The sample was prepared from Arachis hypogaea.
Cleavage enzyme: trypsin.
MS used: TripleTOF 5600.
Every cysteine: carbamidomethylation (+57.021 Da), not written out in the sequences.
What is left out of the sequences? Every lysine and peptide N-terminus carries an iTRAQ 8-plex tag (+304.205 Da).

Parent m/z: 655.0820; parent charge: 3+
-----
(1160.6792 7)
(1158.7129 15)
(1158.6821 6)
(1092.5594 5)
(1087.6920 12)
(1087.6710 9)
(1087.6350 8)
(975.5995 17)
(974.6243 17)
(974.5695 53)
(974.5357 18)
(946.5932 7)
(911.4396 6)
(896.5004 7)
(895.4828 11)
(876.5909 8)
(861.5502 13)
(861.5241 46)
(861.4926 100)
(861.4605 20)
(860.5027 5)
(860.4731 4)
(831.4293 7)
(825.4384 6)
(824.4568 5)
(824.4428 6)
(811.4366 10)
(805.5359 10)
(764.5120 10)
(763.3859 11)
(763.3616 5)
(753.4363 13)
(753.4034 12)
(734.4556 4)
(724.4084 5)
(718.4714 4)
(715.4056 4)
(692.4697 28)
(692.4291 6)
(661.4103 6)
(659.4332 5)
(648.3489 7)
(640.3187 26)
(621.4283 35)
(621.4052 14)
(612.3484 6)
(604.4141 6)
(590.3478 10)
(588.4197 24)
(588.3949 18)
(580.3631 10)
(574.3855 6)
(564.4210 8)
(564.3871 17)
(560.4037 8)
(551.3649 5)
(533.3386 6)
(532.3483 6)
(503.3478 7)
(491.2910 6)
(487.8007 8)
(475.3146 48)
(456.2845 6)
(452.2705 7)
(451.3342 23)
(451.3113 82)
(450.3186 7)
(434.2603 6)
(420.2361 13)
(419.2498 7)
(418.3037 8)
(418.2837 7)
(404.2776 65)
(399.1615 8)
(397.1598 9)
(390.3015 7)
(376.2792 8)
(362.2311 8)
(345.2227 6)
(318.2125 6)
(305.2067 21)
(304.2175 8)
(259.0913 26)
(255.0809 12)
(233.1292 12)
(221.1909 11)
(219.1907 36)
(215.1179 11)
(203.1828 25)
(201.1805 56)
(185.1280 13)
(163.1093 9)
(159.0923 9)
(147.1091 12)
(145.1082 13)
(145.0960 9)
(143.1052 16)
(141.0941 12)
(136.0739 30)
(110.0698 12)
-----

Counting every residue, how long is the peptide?
14 residues long.

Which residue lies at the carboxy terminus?
Lysine (K)

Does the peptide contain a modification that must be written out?
No modifications to list.

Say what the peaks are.
m/z 376.28: a1
m/z 404.28: b1
m/z 451.31: y1
m/z 475.31: b2
m/z 560.40: a3
m/z 564.39: y2
m/z 588.39: b3
m/z 621.43: y3
m/z 692.47: y4
m/z 805.54: y5
m/z 861.49: b6
m/z 876.59: y6
m/z 974.57: b7
m/z 1087.67: b8
m/z 1158.71: b9

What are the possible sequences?
VALTGDIIALAGLK
Estimated probability: 99%